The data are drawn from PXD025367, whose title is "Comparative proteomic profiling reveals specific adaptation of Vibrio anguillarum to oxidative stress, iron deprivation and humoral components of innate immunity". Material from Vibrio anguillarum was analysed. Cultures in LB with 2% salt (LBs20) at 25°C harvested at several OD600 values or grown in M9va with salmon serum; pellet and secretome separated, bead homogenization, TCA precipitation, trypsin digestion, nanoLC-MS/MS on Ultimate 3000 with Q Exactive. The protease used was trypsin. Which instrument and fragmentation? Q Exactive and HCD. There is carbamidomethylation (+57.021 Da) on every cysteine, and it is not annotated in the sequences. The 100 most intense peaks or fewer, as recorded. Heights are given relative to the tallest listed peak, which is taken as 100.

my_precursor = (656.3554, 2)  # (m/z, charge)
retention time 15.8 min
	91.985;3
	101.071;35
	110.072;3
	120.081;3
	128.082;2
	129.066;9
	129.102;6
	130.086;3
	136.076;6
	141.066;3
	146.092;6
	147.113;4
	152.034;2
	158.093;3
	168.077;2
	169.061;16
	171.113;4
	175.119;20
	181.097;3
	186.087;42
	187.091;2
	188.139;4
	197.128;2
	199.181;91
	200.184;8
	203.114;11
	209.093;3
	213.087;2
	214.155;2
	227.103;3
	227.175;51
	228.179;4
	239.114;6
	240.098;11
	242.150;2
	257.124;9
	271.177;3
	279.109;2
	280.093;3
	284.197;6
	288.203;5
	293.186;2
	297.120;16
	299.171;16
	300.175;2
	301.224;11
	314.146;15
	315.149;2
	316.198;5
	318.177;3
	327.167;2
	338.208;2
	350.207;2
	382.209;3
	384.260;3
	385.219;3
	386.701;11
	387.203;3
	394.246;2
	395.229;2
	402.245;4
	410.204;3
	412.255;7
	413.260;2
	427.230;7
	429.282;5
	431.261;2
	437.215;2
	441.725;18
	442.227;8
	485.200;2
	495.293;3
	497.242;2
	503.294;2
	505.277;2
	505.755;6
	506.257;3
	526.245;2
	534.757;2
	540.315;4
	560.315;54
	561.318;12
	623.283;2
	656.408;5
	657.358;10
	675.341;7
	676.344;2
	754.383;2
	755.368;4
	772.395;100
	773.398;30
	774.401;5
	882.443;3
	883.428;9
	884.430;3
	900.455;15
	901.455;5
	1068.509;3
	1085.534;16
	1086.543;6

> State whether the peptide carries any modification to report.
Negative.

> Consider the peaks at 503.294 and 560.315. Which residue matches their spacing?
Observed difference: 57.021. Matching residue: glycine (G). Residue mass: 57.021.

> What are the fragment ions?
101.071: imm(Q) | 158.093: y1-NH3 | 171.113: int. LG | 175.119: y1 | 186.087: int. GQ | 187.091: int. GQ iso1 | 199.181: a2 | 200.184: a2 iso1 | 213.087: int. PD | 227.175: b2 | 228.179: b2 iso1 | 257.124: int. QQ | 271.177: y2-NH3 | 284.197: b3 | 288.203: y2 | 299.171: int. LGQ | 300.175: int. LGQ iso1 | 314.146: int. GQQ | 315.149: int. GQQ iso1 | 384.260: a4 | 385.219: y3-NH3 | 386.701: y7++ | 387.203: y7++ iso1 | 394.246: b4-H2O | 395.229: b4-NH3 | 402.245: y3 | 412.255: b4 | 413.260: b4 iso1 | 427.230: int. LGQQ | 441.725: y8-H2O++ | 442.227: y8-H2O++ iso1 | 485.200: int. PDGTN | 503.294: y4 | 505.755: y9-H2O++ | 506.257: y9-H2O++ iso1 | 534.757: y10-NH3++ | 540.315: b5 | 560.315: y5 | 561.318: y5 iso1 | 675.341: y6 | 676.344: y6 iso1 | 754.383: y7-H2O | 755.368: y7-NH3 | 772.395: y7 | 773.398: y7 iso1 | 774.401: y7 iso2 | 882.443: y8-H2O | 883.428: y8-NH3 | 884.430: y8-NH3 iso1 | 900.455: y8 | 901.455: y8 iso1 | 1068.509: y10-NH3 | 1085.534: y10 | 1086.543: y10 iso1

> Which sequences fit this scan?
LLGQQPDGTNIR [very strong]

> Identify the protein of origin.
Fe/S biogenesis protein NfuA (nfuA, A0A191W0U1), residues 18 to 29.

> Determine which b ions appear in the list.
b2, b3, b4 and b5.